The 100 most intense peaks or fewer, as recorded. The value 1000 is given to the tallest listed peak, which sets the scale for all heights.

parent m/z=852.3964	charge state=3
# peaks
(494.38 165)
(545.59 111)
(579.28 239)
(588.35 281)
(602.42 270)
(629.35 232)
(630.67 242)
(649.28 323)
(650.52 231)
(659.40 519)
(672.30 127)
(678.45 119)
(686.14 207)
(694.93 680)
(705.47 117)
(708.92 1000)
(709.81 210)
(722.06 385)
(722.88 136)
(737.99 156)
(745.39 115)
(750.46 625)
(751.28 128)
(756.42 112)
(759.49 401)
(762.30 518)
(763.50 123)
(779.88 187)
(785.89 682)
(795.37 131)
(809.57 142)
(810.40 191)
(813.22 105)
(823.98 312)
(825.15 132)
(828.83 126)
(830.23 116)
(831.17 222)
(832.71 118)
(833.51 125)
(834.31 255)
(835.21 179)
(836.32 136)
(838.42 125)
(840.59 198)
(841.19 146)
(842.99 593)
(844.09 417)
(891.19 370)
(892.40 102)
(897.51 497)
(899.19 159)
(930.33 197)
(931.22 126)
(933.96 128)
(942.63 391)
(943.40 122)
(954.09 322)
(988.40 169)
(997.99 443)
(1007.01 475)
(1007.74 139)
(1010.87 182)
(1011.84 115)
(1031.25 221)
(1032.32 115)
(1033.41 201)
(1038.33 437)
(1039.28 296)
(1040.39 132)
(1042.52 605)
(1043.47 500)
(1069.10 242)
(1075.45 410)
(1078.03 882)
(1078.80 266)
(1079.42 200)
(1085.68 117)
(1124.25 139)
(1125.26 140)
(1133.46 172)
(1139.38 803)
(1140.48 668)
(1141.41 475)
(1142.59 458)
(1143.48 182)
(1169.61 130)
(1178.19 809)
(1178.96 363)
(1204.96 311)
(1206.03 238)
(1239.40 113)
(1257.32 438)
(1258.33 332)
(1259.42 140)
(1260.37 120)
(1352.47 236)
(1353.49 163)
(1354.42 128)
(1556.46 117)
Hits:
#1 AEAEAAESHHGLGGVTFELNEMQK 99%
PTMs: none
Elemental formula: C108H167N31O39S
Precursor error: -3.3 ppm
Observed mass: 2554.167 Da
Order not shown by the fragments: A3-E4, M22-Q23
Peaks accounted for: y5 = 649.28, y6 = 762.30, y7 = 891.19, y8 = 1038.33, y9 = 1139.38, y12 = 1352.47, y15++ = 830.23, y16++ = 899.19, y17++ = 942.63, y18++ = 1007.01, y19++ = 1042.52, y20++ = 1078.03, y22++ = 1178.19, y22+++ = 785.89, y23+++ = 828.83, b7 = 672.30, b10 = 1033.41, b11++ = 545.59, b12++ = 602.42, b13++ = 630.67, b14++ = 659.40, b15++ = 708.92, b16++ = 759.49, b17++ = 832.71, b18++ = 897.51, b19++ = 954.09, b20++ = 1010.87, b21++ = 1075.45, b23++ = 1204.96, y8 iso1 = 1039.28, y9 iso1 = 1140.48, y12 iso1 = 1353.49

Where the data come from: Species: Bemisia tabaci. Conditions of this sample: material: whole adult insects; medium: cotton seedlings. Digestion protease: trypsin. Analysis was carried out on LTQ Orbitrap Velos. Fragment masses are of low resolution, good to about 0.5 m/z.